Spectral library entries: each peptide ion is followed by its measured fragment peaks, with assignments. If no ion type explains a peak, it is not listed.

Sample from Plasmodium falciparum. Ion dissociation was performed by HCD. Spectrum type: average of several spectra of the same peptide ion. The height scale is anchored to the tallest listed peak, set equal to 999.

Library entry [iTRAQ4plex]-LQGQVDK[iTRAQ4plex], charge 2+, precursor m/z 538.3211
145.107 116 tag ion
230.197 22 a1
258.194 20 b1
274.189 31 y1-NH3
291.215 999 y1
406.242 191 y2
443.274 43 b3
487.301 19 y3-H2O
505.311 217 y3
529.314 166 parent-H2O²⁺
529.809 275 parent-NH3²⁺
543.339 65 a4
571.333 258 b4
615.360 34 y4-H2O
616.343 54 y4-NH3
633.370 60 y4
642.406 22 a5
670.402 102 b5
673.360 24 y5-NH3
690.391 509 y5
768.403 35 b6-NH3
785.428 445 b6
800.438 97 y6-H2O
801.424 309 y6-NH3
818.450 228 y6
Confidence: 0.99

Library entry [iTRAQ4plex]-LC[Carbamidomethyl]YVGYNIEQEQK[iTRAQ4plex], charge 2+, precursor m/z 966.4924
136.076 200 immonium Y
145.108 175 tag ion
258.193 86 b1
291.215 563 y1
390.229 74 a2
401.264 150 y2-H2O
402.247 457 y2-NH3
418.224 352 b2
419.272 158 y2
530.307 205 y3-H2O
548.315 289 y3
553.292 627 a3
581.286 999 b3
652.361 235 a4
658.361 93 y4-H2O
659.347 265 y4-NH3
676.374 217 y4
680.356 647 b4
737.375 295 b5
787.404 94 y5-H2O
805.416 308 y5
918.500 117 y6
957.980 78 parent-NH3²⁺
1014.481 106 b7
1032.537 122 y7
Confidence: 0.99

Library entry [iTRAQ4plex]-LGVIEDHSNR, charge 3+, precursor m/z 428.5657
110.072 726 immonium H
145.109 484 tag ion
158.093 142 y1-NH3
175.120 430 y1
202.083 36 internal-SN
225.099 100 internal-HS
230.198 75 a1
248.126 71 y4-H2O²⁺
253.094 137 internal-DH
257.131 126 y4²⁺
258.194 158 b1
272.137 117 y2-NH3
289.163 107 y2
305.640 40 y5-H2O²⁺
314.644 44 y5²⁺
315.216 179 b2
358.184 55 y3-H2O
359.169 122 y3-NH3
370.160 57 y6-H2O²⁺
376.196 999 y3
386.290 857 a3
414.285 820 b3
495.245 76 y4-H2O
496.226 68 y4-NH3
513.255 827 y4
527.370 293 b4
628.282 320 y5
656.414 121 b5
739.315 127 y6-H2O
757.326 215 y6
771.441 205 b6
870.410 85 y7
Confidence: 0.99

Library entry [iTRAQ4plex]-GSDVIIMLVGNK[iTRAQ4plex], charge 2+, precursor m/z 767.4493
145.108 247 tag ion
289.164 57 b2
291.215 734 y1
388.231 114 y2-NH3
404.190 999 b3
405.257 187 y2
462.280 410 y3
503.258 482 b4
561.349 303 y4
616.341 418 b5
674.433 189 y5
729.428 181 b6
805.473 179 y6
860.467 60 b7
918.554 148 y7
Confidence: 0.99

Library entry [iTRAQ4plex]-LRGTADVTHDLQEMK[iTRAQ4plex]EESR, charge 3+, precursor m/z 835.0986
110.071 335 immonium H
145.108 155 tag ion
175.119 352 y1
229.119 166 internal-DL
253.094 132 internal-HD
262.151 623 y2
379.719 200 b6²⁺
391.193 140 y3
462.242 159 y6²⁺
548.307 127 b9²⁺
605.820 999 b10²⁺
647.334 672 y9²⁺
662.364 210 b11²⁺
704.846 164 y10²⁺
726.391 166 b12²⁺
741.403 107 b6-NH3
758.430 627 b6
773.377 249 y11²⁺
790.913 164 b13²⁺
792.436 105 y5
823.903 115 y12²⁺
829.096 378 parent-H2O³⁺
829.428 908 parent-NH3³⁺
857.501 132 b7
873.435 296 y13²⁺
923.474 205 y6
940.535 217 b8-H2O
958.547 268 b8
1045.505 105 y17²⁺
1052.518 226 y7
1121.574 203 b17²⁺
1210.632 257 b10
1293.663 146 y9
1294.660 163 y9 iso1
1295.643 144 y9 iso2
1408.688 111 y10
1409.684 124 y10 iso1
Confidence: 0.99

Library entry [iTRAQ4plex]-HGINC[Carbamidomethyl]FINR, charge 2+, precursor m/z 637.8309
110.071 94 immonium H
145.109 308 tag ion
175.119 132 y1
402.245 116 y3
452.276 127 b3
549.313 186 y4
566.318 133 b4
628.820 124 parent-H2O²⁺
709.343 239 y5
806.358 87 y6-NH3
823.387 358 y6
936.469 103 y7
993.494 999 y8
Confidence: 0.99